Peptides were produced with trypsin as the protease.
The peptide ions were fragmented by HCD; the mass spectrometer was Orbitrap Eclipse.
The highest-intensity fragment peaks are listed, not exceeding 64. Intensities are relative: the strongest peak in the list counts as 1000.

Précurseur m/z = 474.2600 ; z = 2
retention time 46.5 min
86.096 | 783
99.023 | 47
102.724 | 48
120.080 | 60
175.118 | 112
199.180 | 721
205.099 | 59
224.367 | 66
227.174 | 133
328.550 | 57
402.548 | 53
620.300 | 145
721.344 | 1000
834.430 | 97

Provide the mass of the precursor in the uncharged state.
The m/z less the proton mass (1.00728), all multiplied by 2, is 946.505 Da.

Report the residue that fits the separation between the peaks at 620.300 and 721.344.
Subtraction gives 101.044, which matches the residue mass of threonine (T) (101.048).

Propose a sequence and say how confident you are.
LITMQWR (95%)

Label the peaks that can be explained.
y1: 175.118
y4: 620.300
y5: 721.344
y6: 834.430
b2: 227.174
a2: 199.180
Imm-L/I: 86.096

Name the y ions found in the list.
y1, y4, y5 and y6.